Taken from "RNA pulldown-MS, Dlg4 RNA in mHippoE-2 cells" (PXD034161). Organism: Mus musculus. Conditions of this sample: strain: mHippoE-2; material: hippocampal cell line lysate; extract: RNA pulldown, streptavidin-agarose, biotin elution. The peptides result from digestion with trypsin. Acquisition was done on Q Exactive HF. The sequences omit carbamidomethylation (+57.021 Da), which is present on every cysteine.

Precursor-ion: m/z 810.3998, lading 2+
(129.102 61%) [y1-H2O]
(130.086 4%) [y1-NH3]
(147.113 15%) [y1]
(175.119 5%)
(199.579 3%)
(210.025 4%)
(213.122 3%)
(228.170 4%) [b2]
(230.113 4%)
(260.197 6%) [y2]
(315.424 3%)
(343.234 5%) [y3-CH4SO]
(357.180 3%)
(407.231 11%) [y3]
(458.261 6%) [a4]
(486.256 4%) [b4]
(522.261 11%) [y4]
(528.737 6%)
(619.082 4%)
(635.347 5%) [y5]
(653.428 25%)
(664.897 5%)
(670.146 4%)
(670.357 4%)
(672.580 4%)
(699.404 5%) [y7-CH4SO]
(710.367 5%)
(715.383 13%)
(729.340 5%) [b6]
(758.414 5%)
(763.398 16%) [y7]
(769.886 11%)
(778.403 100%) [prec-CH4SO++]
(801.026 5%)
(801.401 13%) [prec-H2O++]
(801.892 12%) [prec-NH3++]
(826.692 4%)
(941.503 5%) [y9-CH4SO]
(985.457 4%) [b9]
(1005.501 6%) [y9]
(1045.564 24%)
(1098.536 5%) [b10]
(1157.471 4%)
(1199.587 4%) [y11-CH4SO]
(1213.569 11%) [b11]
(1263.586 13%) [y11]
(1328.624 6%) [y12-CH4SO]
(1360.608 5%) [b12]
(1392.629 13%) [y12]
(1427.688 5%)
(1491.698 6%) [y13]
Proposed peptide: KVEEENQGAIDM(ox)IK, probability 0.99
PTMs: oxidation on M12; Molecular formula: C67H114N18O26S; Share of listed intensity explained: 70%; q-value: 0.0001; Residues whose order the peaks leave open: G8-A9